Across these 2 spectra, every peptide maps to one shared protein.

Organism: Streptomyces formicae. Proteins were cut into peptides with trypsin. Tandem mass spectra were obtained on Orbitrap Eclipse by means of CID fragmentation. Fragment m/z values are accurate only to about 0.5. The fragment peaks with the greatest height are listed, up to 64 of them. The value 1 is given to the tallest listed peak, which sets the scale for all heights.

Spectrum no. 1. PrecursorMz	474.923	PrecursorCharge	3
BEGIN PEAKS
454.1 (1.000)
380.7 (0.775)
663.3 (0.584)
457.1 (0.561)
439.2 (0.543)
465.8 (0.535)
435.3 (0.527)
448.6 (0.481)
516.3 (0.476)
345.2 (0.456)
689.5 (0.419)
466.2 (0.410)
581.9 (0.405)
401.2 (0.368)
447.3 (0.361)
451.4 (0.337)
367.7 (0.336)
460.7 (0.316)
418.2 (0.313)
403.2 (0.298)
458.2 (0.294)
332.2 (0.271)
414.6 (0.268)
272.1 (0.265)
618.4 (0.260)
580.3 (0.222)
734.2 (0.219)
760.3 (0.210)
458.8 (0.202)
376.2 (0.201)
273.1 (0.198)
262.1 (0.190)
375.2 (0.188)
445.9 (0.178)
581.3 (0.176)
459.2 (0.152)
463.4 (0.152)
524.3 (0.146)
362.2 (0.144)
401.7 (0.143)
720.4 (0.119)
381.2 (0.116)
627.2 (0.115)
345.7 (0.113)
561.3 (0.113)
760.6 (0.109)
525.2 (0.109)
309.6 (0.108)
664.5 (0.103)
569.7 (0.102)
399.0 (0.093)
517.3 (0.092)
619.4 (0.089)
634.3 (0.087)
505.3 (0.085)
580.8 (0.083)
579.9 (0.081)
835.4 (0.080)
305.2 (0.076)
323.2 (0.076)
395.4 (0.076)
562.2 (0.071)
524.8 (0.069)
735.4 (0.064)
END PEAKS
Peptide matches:
1. [TMTpro]-EALAAFDEPR | 99%
What each peak is: 272.1 y2; 323.2 y5-H2O 2+; 332.2 y5 2+; 367.7 y6 2+; 380.7 b5 2+; 401.2 y3; 403.2 y7 2+; 454.1 b6 2+; 505.3 b2; 516.3 y4; 517.3 y4 isotope; 618.4 b3; 619.4 b3 isotope; 663.3 y5; 664.5 y5 isotope; 689.5 b4

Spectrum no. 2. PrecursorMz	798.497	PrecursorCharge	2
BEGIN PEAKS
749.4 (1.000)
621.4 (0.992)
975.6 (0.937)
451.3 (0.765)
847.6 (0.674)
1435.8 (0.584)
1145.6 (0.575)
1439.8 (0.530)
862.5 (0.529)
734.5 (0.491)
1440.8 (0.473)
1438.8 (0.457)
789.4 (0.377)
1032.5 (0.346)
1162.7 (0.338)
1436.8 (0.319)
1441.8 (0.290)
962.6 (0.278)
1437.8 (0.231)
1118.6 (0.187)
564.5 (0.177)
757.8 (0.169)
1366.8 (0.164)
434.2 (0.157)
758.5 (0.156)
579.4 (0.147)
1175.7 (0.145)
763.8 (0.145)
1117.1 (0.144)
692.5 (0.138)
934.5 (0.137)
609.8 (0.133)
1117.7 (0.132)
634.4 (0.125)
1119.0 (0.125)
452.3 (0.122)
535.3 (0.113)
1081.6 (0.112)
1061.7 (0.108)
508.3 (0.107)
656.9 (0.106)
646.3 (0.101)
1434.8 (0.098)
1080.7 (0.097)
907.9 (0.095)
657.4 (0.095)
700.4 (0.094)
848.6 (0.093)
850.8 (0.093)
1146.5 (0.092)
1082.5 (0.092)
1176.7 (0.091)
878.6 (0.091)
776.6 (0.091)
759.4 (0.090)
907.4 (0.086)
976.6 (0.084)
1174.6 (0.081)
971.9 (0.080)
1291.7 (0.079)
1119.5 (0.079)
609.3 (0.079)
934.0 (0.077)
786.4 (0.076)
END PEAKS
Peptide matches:
1. [TMTpro]-DLLTDLGLK[TMTpro] | 95%
What each peak is: 451.3 y1; 452.3 y1 isotope; 564.5 y2; 621.4 y3; 646.3 b3; 734.5 y4; 789.4 prec-H2O 2+; 862.5 b5; 975.6 b6; 976.6 b6 isotope; 1032.5 b7; 1117.7 a8; 1145.6 b8; 1146.5 b8 isotope

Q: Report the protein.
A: Xylose isomerase-like TIM barrel domain-containing protein (KY5_6938, A0A291QKC0).

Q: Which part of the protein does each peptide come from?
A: EALAAFDEPR (259-268), DLLTDLGLK (378-386).

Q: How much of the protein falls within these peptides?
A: 5% of the protein: 19 of 389 residues.